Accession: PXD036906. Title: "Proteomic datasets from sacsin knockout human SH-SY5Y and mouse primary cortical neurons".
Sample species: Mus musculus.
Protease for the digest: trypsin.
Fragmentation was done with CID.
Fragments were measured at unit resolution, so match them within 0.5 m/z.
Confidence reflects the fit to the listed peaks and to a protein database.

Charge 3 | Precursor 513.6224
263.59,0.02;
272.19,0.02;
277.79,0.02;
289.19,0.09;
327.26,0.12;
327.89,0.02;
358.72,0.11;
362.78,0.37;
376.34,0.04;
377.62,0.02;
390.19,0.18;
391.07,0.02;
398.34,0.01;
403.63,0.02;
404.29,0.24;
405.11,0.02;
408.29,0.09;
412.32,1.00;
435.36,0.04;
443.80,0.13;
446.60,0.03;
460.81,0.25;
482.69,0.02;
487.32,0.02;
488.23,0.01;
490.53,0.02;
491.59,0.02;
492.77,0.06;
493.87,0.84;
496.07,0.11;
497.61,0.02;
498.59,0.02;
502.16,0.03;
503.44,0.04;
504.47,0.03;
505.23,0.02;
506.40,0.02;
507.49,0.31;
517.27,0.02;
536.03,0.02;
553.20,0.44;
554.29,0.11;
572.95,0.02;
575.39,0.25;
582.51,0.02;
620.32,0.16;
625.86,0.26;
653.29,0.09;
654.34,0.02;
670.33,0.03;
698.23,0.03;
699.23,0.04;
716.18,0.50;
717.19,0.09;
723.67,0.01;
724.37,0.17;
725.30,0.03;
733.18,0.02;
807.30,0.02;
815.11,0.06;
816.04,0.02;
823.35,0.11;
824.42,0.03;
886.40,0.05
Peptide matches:
* (+229.16)-NPLVAVYYTNR - 0.99
Calculated monoisotopic mass: 1537.8456 Da
Share of listed intensity explained: 76%
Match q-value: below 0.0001
Source protein: E3 ubiquitin-protein ligase CHIP (Stub1, Q9WUD1)
Taxon: Mus musculus
Peak identities: y2 = 289.19 | b4^2 = 327.26 | y5^2 = 358.72 | b5^2 = 362.78 | y3 = 390.19 | y3 M+1 = 391.07 | y6^2 = 408.29 | b6^2 = 412.32 | y7^2 = 443.80 | b7^2 = 493.87 | prec-H2O^3 = 507.49 | y4 = 553.20 | b8^2 = 575.39 | b9^2 = 625.86 | b4 = 653.29 | b4 M+1 = 654.34 | y5-H2O = 698.23 | y5 = 716.18 | y5 M+1 = 717.19 | b5 = 724.37 | b5 M+1 = 725.30 | b6 = 823.35 | b6 M+1 = 824.42 | y7 = 886.40